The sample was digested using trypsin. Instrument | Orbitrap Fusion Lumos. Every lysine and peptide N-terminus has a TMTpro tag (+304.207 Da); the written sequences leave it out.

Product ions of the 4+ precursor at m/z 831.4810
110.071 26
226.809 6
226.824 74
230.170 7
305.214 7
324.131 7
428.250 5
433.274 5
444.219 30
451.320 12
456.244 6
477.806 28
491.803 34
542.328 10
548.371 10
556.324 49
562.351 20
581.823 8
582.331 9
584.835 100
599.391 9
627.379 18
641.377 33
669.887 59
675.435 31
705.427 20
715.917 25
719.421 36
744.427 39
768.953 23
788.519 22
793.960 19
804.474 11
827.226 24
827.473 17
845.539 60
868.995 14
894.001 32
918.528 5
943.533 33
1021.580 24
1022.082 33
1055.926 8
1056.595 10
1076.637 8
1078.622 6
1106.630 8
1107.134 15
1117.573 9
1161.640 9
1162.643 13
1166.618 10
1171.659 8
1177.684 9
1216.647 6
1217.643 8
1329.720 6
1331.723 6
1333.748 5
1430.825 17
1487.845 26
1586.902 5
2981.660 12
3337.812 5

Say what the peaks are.
- 444.219: y4
- 1076.637: y7 +SLK
- 1177.684: y8 +T
- 1430.825: y11 +PGV
- 715.917: y11++
- 1487.845: y12 +G
- 744.427: y12++
- 1586.902: y13 +V
- 793.960: y13++
- 894.001: y15++ +AE
- 943.533: y16++ +V
- 1021.580: y18++ +GV
- 1106.630: y20++ +GI
- 562.351: b3 +TGV
- 675.435: b4 +I
- 788.519: b5 +L
- 845.539: b6 +G
- 491.803: b7++ +H
- 556.324: b8++ +E
- 584.835: b9++ +G
- 641.377: b10++ +I
- 669.887: b11++ +G
- 719.421: b12++ +V
- 768.953: b13++ +V
- 804.474: b14++ +A
- 868.995: b15++ +E
- 918.528: b16++ +V
- 1162.643: y21-NH3++
- 827.226: precursor-NH3++++
- 324.131: int(GHE)
- 110.071: H immonium
- 305.214: tag ion
- 827.473: precursor-NH3++++ isotope
- 1022.082: y18++ isotope
- 1107.134: y20++ isotope

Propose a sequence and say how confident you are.
#1 TGVILGHEGIGVVAEVGPGVTSLKPGDR (confidence 0.99)

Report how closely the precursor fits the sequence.
The deviation from the calculated m/z of 831.4799 is +1.3 ppm.

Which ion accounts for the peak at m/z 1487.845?
The peak at m/z 1487.845 is assigned to y12, which represents the last 12 residues (GPGVTSLKPGDR), charge 1+.

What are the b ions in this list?
b3, b4, b5, b6, b7, b8, b9, b10, b11, b12, b13, b14, b15 and b16.